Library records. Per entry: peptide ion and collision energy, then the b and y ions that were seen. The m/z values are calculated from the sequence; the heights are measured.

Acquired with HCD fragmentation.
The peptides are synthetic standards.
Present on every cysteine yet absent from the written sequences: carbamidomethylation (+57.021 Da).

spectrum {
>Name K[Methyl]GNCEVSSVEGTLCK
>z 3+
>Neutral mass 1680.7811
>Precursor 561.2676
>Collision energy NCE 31
m/z                 relative abundance  annotation
147.1128            10                  y1
302.1314            23                  b5(2+)
307.1435            52                  y2
314.1823            6                   b3
351.6656            15                  b6(2+)
395.1816            10                  b7(2+)
403.7075            3                   y7(2+)
420.2275            18                  y3
447.2235            2                   y8(2+)
474.2129            24                  b4
521.2752            14                  y4
578.2966            83                  y5
603.2555            96                  b5
702.3239            52                  b6
707.3392            100                 y6
789.3560            20                  b7
806.4077            22                  y7
876.3880            51                  b8
893.4397            23                  y8
975.4564            17                  b9
980.4717            29                  y9
1079.5402           3                   y10
}

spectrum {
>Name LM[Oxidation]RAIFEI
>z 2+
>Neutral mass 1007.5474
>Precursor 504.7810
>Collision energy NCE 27
m/z                 relative abundance  annotation
132.1019            58                  y1
244.6361            2                   b4(2+)
261.1445            10                  y2
301.1782            11                  b5(2+)
374.7124            13                  b6(2+)
408.2129            8                   y3
417.2278            6                   b3
439.2336            30                  b7(2+)
488.2650            13                  b4
601.3490            80                  b5
748.4174            100                 b6
877.4600            99                  b7
895.4706            9                   y7
}

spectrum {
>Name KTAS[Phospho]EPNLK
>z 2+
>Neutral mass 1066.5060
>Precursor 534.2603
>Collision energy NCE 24
m/z                 relative abundance  annotation
147.1128            61                  y1
230.1499            23                  b2
260.1969            21                  y2
301.1870            11                  b3
461.2075            9                   b8(2+)
468.1854            25                  b4
471.2926            100                 y4
597.2280            27                  b5
600.3351            45                  y5
767.3335            18                  y6
808.3237            36                  b7
838.3706            27                  y7
921.4077            68                  b8
939.4183            87                  y8
}

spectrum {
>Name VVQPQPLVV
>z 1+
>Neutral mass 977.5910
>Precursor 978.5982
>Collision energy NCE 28
m/z                 relative abundance  annotation
199.1441            10                  b2
217.1547            5                   y2
327.2027            46                  b3
424.2554            4                   b4
427.2915            92                  y4
552.3140            22                  b5
555.3501            3                   y5
649.3668            2                   b6
652.4028            100                 y6
762.4509            25                  b7
780.4614            10                  y7
861.5193            22                  b8
}